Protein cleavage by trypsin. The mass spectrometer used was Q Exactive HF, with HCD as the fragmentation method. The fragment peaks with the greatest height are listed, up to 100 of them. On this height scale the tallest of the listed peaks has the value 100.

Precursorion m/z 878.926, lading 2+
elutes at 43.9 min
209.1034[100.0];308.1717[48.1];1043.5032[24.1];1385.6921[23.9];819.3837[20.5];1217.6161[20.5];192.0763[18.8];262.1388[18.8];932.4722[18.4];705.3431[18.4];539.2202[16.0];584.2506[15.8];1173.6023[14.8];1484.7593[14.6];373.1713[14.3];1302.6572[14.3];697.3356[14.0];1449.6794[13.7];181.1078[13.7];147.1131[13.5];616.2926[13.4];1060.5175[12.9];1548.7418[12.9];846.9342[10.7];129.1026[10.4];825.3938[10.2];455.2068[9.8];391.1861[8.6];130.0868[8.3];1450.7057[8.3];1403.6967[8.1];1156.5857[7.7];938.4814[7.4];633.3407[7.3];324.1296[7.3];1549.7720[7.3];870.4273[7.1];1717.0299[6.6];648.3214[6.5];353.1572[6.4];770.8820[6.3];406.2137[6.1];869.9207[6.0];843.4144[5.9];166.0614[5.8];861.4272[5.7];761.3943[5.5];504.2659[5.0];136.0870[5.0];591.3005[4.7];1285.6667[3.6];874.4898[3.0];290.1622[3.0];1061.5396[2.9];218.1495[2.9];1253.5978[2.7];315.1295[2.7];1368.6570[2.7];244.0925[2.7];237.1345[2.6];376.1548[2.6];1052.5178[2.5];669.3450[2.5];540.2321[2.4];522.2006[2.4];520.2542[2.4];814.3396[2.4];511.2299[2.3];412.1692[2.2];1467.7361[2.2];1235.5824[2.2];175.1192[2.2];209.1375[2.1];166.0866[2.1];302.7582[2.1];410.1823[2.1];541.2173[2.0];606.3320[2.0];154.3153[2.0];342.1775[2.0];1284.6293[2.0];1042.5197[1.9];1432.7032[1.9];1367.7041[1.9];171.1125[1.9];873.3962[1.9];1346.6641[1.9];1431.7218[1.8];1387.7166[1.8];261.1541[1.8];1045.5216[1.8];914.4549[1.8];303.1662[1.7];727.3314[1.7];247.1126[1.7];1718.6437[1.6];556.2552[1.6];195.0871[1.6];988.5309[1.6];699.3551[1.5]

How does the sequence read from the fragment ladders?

Neutral precursor mass: 1755.837 Da, from m/z 878.926 at charge 2+.

y-ion ladder, read starting at the C-terminus, from H2O plus a proton (19.018):
y1 147.1131: +128.0953 = K
y2 262.1388: +115.0257 = D
y3 391.1861: +129.0473 = E
y4 504.2659: +113.0798 = L/I
y5 591.3005: +87.0346 = S
y6 648.3214: +57.0209 = G
y7 705.3431: +57.0217 = G
y8 819.3837: +114.0406 = N
y9 932.4722: +113.0885 = L/I
y10 1060.5175: +128.0453 = Q
y11 1173.6023: +113.0848 = L/I
y12 1302.6572: +129.0549 = E
y13 1449.6794: +147.0222 = M(+15.99)
y14 1548.7418: +99.0624 = V
The gap from the last y ion to the whole peptide (MH+) is 208.10, which corresponds to a gap consistent with A + H

b fragments, read from the N-terminus, starting with one proton (1.007):
b2 209.1034: +208.0961 = a gap consistent with A + H
b3 308.1717: +99.0683 = V
b4 455.2068: +147.0351 = M(+15.99)
b5 584.2506: +129.0438 = E
b6 697.3356: +113.0850 = L/I
b7 825.3938: +128.0582 = Q
b8 938.4814: +113.0876 = L/I
b9 1052.5178: +114.0364 = N
b(n) 1253.5978: +201.0800 = a gap consistent with N + S

That gives (208.0961 Da)VM(+15.99)ELQLNGGSLEDK; these steps do not settle the rest. L stands for leucine or isoleucine, which have the same mass.

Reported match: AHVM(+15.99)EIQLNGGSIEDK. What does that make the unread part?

AH weighs 208.096, for the gap of 208.0961.
Peptide mass: 1755.846 Da (calculated).

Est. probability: 90%
Peak identities: 129.1026 = y(1)-H2O, 130.0868 = y(1)-NH3, 147.1131 = y(1), 181.1078 = a(2), 209.1034 = b(2), 237.1345 = internal HV, 247.1126 = internal VM(+15.99), 262.1388 = y(2), 290.1622 = b(3)-H2O, 308.1717 = b(3), 342.1775 = internal LNGG, 373.1713 = y(3)-H2O, 376.1548 = internal VM(+15.99)E, 391.1861 = y(3), 455.2068 = b(4), 504.2659 = y(4), 520.2542 = b(5)-CH4SO, 556.2552 = a(5), 584.2506 = b(5), 591.3005 = y(5), 633.3407 = b(6)-CH4SO, 648.3214 = y(6), 669.3450 = a(6), 697.3356 = b(6), 705.3431 = y(7), 761.3943 = b(7)-CH4SO, 819.3837 = y(8), 825.3938 = b(7), 843.4144 = y(15)²⁺, 846.9342 = precursor-CH4SO²⁺, 869.9207 = precursor-H2O²⁺, 870.4273 = precursor-NH3²⁺, 914.4549 = y(9)-H2O, 932.4722 = y(9), 938.4814 = b(8), 1042.5197 = y(10)-H2O, 1043.5032 = y(10)-NH3, 1052.5178 = b(9), 1060.5175 = y(10), 1156.5857 = y(11)-NH3, 1173.6023 = y(11), 1235.5824 = b(12)-H2O, 1253.5978 = b(12), 1284.6293 = y(12)-H2O, 1302.6572 = y(12), 1385.6921 = y(13)-CH4SO, 1431.7218 = b(14)-CH4SO, 1449.6794 = y(13), 1484.7593 = y(14)-CH4SO, 1548.7418 = y(14)